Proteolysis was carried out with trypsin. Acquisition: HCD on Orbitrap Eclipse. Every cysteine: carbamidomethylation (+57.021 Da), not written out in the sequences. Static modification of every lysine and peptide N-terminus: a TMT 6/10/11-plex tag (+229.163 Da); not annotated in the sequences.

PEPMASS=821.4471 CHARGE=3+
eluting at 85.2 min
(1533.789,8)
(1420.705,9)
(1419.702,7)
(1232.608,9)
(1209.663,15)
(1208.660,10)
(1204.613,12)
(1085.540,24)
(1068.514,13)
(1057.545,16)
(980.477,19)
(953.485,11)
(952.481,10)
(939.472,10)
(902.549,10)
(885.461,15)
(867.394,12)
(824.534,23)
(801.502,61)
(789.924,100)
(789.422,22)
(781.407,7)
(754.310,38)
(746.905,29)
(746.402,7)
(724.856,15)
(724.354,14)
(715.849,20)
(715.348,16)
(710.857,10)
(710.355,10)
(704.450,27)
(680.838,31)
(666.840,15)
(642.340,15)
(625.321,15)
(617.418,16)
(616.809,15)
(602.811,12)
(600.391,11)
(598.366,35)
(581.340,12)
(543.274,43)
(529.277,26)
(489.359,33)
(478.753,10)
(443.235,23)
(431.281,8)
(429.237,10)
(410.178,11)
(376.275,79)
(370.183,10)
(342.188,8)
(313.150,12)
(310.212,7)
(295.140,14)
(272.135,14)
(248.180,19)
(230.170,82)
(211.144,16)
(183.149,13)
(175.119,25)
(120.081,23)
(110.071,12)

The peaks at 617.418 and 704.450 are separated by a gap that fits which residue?
The residue mass of serine (S) is 87.032, which matches the gap of 87.032.

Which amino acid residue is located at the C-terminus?
It is lysine (K).

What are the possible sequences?
SREGPEAEFQSLTPSQIK [0.99]

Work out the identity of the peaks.
230.170 [tag ion]; 376.275 [y1]; 801.502 [y5]; 543.274 [b8 2+]; 489.359 [y2]; 680.838 [b10 2+]; 704.450 [y4]; 1085.540 [b8]; 443.235 [b6 2+]; 120.081 [imm. F]; 715.849 [b11-H2O 2+ isotope]; 617.418 [y3]; 1057.545 [a8]; 715.348 [b11-H2O 2+]; 724.856 [b11 2+ isotope]; 642.340 [b4-NH3]; 616.809 [b9 2+]; 885.461 [b6]; 724.354 [b11 2+]; 295.140 [PSQ-H2O internal]; 1068.514 [b8-NH3]; 1204.613 [a9]; 313.150 [PSQ internal]; 600.391 [y3-NH3]; 902.549 [y6]; 478.753 [b7 2+]; 939.472 [b7-NH3]; 1232.608 [b9]

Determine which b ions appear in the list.
b6, b7, b8, b9, b10 and b11.

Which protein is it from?
Uncharacterized protein C1orf198 homolog (Q8C3W1), residues 199 to 216.